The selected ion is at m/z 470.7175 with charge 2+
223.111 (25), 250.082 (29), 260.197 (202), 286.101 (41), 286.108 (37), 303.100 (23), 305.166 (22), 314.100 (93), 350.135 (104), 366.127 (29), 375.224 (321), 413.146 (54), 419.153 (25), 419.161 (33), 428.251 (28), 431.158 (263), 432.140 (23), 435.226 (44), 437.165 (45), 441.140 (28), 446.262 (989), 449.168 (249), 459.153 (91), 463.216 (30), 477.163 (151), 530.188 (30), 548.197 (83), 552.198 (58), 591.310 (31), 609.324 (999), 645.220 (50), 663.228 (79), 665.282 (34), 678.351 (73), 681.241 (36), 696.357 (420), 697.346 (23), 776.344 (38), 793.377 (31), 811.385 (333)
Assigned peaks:
  609.324 y5
  446.262 y4
  696.357 y6
  811.385 y7
  375.224 y3
  260.197 y2
  477.163 b4-H2O
  350.135 int(YAD)
  314.100 b3-H2O
  548.197 b5-H2O
  663.228 b6-H2O
  678.351 y6-H2O
  437.165 int(N[Deamidated]SYA)
  681.241 b6
  591.310 y5-H2O
  793.377 y7-H2O
  463.216 int(YADI)
  428.251 y4-H2O
  305.166 y5^2
ID: EN[Deamidated]SYADIK (very high)
PTMs: deamidation on N2
Formula: C40H61N9O17
Mass error: +2.0 ppm
Explained intensity: 77%
Bond coverage: 6 of 7
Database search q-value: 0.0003
Observed mass: 939.420 Da
Stretches of unproven order: I7-K8

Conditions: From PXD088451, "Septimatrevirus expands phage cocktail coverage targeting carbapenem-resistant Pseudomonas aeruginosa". The proteins had been digested by trypsin. The spectra were recorded on timsTOF HT.